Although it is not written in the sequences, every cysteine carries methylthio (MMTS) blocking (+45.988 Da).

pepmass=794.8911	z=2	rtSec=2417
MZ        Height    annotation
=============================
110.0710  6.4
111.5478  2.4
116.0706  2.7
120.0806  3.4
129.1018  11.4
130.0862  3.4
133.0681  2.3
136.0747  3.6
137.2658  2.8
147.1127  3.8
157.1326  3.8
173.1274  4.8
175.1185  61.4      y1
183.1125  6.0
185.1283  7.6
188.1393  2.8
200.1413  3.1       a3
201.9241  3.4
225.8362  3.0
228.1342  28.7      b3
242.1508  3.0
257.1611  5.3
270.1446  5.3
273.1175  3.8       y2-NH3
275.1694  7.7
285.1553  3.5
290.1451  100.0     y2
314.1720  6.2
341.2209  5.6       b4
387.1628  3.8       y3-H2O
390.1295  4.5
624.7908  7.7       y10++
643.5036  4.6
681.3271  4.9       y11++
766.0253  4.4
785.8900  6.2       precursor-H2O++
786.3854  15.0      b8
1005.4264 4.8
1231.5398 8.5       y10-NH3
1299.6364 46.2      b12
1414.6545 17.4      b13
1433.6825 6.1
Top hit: AGVLGQMEELRDDR (high)
Molecular formula: C64H109N21O24S
Bonds covered: 5 of 13
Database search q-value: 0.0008
Source protein: Myosin heavy chain, muscle-like (LOC103512418, A0A3Q0IZQ4)
Residues: 105-118
Observed mass: 1587.768 Da

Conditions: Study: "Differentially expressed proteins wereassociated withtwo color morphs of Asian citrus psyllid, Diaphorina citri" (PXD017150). Species: Diaphorina citri. Digestion enzyme: trypsin. Instrument: Q Exactive.